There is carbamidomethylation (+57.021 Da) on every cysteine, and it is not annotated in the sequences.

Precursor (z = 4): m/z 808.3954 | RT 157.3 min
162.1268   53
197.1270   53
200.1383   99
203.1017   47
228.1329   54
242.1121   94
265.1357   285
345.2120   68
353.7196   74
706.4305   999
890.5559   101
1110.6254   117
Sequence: TTGLVCDSGDGVSHM[Oxidation]VPVYEGYALPHAILR
Certainty: uncertain, 60%
Interpreted peaks: internal VP = 197.1270; b2 = 203.1017; b3-H2O = 242.1121; y6-NH3++ = 345.2120; y6++ = 353.7196; y6 = 706.4305; y8 = 890.5559; y10 = 1110.6254

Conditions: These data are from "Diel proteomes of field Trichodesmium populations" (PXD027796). The sample: organism: Trichodesmium; material: colonies of mixed morphology; setting: open ocean surface, subtropical Atlantic; extract: SDS protein extract, tryptic digest. Proteins were proteolysed with trypsin. The mass spectrometer used for acquisition was Q Exactive HF.